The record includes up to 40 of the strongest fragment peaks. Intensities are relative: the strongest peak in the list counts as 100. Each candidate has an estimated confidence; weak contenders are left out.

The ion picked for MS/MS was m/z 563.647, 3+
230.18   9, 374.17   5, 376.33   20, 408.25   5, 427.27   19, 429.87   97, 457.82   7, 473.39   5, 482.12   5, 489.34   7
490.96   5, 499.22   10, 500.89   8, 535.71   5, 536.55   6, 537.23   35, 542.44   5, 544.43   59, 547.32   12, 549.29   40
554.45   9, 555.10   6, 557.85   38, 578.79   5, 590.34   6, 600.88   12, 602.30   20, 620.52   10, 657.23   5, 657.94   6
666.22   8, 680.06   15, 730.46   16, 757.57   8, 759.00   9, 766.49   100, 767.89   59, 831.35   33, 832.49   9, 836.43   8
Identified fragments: a2 (374.17); y1 (376.33); b6(2+) (427.27); b3 (473.39); y2 (489.34); b7(2+) (500.89); y7(2+) (544.43); p-H2O(3+) (557.85); y3 (590.34); b9(2+) (600.88); b4 (602.30); b10(2+) (657.23); y10(2+) (680.06); y5 (836.43)
Ranking:
1. [TMT6plex]-TAAENDFVTLK[TMT6plex] with a sodium ion in place of a proton (+21.982 Da) (unlocalised) - 0.90
Species: Homo sapiens

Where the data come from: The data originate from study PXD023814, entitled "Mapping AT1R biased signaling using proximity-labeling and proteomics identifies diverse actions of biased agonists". Species of origin: Homo sapiens. The sample: material: cells (streptavidin-enriched proximity-labeled proteins); genotype: doxycycline-inducible AT1R-APEX overexpression; extract: biotin-streptavidin enrichment; method: TMT multiplexed labeling, Orbitrap. Cleavage enzyme: trypsin. Fragmentation: CID. The fragment scans are low resolution (about ±0.5 m/z).